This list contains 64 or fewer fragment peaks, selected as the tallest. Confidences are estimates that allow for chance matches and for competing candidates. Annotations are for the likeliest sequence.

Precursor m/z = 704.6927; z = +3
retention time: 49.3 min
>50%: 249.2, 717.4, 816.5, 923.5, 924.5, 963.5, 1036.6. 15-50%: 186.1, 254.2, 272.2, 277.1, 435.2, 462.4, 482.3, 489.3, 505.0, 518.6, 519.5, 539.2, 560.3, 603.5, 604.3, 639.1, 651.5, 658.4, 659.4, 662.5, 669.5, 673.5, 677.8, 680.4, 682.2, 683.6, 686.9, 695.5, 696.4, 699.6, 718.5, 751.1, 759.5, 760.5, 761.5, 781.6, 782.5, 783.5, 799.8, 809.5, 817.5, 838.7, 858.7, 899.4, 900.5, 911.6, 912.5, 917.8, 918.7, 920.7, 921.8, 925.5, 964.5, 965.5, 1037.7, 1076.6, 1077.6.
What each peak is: y4 at 489.3; y5 +N at 603.5; y6 +N at 717.4; y7 +V at 816.5; y8 +M[+15.9949] at 963.5; y8++ at 482.3; y9 +L at 1076.6; y9++ at 539.2; b6 at 680.4; b7 +E at 809.5; b8 +N at 923.5; b9 +L at 1036.6; b6-H2O at 662.5; b8++ or b4-H2O at 462.4; y6 13C at 718.5; y7 13C at 817.5; b8 13C at 924.5; y8 13C at 964.5; b9 13C at 1037.7; y9 13C at 1077.6
ID: KYSTTVENLLM[+15.9949]VNNLNDK
Certainty: almost certain, 99%
Molecular formula: C90H150N24O32S; Calculated monoisotopic mass: 2111.0569 Da; Mass error: -0.3 ppm; Explained intensity: 45%; Bonds covered: 9 of 17; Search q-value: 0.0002; Protein match: Peptidoglycan-binding LysM (Ccel_0021, B8I3T2); Protein positions: 489-506; Protein's organism: Ruminiclostridium cellulolyticum; Measured neutral mass: 2111.056 Da; Order taken from the database: K1-V6, L15-K18

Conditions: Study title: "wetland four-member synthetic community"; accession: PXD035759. Experimental condition: organism: Ruminiclostridium cellulolyticum + Desulfovibrio vulgaris + Methanospirillum hungatei + Methanosaeta concilii; strain: H10 + Hildenborough + JF-1 + GP6; material: cells (quad-culture cell pellet); medium: modified VM medium with 10 g/L cellulose. Digestion of the proteins employed trypsin. MS instrument: LTQ Orbitrap Elite | fragmentation: HCD. Low-resolution MS/MS; allow 0.5 m/z on fragment masses.